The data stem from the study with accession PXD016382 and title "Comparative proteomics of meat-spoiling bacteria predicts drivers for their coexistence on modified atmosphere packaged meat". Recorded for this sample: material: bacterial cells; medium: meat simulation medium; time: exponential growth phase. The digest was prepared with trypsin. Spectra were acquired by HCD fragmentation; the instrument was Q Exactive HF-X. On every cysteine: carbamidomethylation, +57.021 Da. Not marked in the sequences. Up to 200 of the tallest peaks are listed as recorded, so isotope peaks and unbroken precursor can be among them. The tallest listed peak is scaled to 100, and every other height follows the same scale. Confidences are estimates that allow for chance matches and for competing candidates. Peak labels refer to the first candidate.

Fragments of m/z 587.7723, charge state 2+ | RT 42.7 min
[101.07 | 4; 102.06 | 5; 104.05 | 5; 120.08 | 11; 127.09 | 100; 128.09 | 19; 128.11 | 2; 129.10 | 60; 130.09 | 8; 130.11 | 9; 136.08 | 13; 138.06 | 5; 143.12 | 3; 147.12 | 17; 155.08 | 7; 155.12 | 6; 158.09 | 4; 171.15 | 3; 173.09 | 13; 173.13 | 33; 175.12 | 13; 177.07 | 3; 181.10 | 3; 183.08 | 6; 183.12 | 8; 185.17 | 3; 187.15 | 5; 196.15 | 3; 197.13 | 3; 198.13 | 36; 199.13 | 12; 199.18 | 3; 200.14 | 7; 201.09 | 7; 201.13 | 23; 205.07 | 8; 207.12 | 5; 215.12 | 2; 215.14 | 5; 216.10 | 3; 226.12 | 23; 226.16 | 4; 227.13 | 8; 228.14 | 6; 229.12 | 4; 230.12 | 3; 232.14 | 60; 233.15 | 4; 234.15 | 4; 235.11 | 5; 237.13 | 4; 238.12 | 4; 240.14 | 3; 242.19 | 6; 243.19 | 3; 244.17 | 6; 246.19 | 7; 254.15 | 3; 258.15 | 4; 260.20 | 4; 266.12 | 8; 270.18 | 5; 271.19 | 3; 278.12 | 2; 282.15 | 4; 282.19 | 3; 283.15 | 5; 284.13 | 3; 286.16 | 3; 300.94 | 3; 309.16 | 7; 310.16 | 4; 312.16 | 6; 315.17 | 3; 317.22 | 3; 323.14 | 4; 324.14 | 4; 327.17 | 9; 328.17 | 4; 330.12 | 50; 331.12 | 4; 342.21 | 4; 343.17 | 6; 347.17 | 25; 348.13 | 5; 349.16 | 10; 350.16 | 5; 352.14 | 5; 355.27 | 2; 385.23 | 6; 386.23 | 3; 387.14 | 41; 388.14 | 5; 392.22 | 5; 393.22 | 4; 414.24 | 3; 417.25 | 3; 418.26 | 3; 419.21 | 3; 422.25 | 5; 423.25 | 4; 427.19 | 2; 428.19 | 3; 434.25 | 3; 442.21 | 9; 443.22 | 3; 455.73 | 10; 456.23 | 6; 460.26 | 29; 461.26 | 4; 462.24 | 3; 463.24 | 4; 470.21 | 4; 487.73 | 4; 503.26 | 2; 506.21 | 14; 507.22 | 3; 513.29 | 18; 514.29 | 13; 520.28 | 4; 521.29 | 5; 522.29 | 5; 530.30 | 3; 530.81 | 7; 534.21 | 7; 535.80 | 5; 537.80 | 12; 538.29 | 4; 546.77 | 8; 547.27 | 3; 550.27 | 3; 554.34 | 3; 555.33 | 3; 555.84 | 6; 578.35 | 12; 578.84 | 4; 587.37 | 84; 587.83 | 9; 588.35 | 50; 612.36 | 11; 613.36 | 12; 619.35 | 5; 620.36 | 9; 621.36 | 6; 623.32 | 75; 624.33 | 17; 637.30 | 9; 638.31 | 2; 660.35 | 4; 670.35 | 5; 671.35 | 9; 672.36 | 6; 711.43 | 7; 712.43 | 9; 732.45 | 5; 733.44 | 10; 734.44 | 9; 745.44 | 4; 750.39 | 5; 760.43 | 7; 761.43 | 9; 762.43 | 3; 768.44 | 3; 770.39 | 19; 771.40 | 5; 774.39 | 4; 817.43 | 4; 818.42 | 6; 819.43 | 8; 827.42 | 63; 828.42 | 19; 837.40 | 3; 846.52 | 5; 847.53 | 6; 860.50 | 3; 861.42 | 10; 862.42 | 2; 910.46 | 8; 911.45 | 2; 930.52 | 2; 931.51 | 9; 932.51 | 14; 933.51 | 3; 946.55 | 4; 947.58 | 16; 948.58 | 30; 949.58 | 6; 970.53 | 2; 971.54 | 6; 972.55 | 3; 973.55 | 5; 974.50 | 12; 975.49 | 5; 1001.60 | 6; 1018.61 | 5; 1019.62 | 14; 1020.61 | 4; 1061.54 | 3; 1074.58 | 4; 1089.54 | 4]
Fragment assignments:
* 102.06 = a1
* 104.05 = immonium M
* 120.08 = immonium F
* 136.08 = immonium Y
* 158.09 = y1-17
* 173.09 = a2
* 175.12 = y1
* 183.08 = b2-18
* 201.09 = b2
* 215.12 = y2-17
* 232.14 = y2
* 233.15 = y2 isotope
* 284.13 = b3-64
* 312.16 = y5^2
* 330.12 = b3-18
* 331.12 = b3-18 isotope
* 347.17 = y3
* 348.13 = b3
* 352.14 = int(M(+15.99)GF)
* 387.14 = b4-18
* 388.14 = b4-18 isotope
* 455.73 = y8-64^2
* 456.23 = y8-64^2 isotope
* 460.26 = y4
* 461.26 = y4 isotope
* 487.73 = y8^2
* 534.21 = b5-18
* 623.32 = y5
* 624.33 = y5 isotope
* 770.39 = y6
* 771.40 = y6 isotope
* 827.42 = y7
* 828.42 = y7 isotope
* 910.46 = y8-64
* 911.45 = y8-64 isotope
Top hit: EAM(+15.99)GFYLDGR
Probability correct: 99%
Mods: oxidation on M3 | Elemental formula: C51H75N13O17S | Intensity explained: 30% | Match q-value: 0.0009 | From protein: 2'3' and 3'5' cyclic nucleotide monophosphates phosphodiesterase involved in biofilm formation (pdeB, A0A1D2KHD5) | Position in protein: 158-167